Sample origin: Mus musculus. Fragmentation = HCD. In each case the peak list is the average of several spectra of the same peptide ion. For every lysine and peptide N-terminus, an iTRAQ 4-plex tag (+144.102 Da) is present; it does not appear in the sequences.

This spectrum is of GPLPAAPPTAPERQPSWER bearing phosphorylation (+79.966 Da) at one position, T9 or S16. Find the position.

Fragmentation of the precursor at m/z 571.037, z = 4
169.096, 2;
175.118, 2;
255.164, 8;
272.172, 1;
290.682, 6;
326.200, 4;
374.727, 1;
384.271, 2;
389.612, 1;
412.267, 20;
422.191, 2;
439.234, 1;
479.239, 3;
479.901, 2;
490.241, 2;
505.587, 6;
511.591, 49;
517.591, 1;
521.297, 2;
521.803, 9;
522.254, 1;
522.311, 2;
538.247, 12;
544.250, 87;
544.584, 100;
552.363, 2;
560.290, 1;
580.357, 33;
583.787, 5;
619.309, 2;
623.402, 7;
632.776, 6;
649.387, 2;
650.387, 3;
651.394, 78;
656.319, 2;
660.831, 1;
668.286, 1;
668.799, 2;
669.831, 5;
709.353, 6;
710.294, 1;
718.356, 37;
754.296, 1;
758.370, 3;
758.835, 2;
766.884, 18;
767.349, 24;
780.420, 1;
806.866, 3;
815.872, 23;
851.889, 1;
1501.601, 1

On the basis of y9+++ at 422.191, y9++ at 632.776 and y5 at 754.296, the site that fits is S16, not T9. GPLPAAPPTAPERQPS(+79.97)WER, modified at S16.

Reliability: secure, 99%
Annotated peaks: 175.118 y1, 490.241 y3, 754.296 y5, 632.776 y9++, 422.191 y9+++, 767.349 y12++, 815.872 y13++, 544.250 y13+++, 412.267 b3, 580.357 b5, 651.394 b6, 656.319 y5-H3PO4, 583.787 y9-H3PO4++, 619.309 y10-H3PO4++, 669.831 y11-H3PO4++, 718.356 y12-H3PO4++, 758.835 y12-NH3++, 766.884 y13-H3PO4++, 806.866 y13-H2O++, 384.271 a3, 552.363 a5, 623.402 a6, 169.096 int(PA), 544.584 y13+++ isotope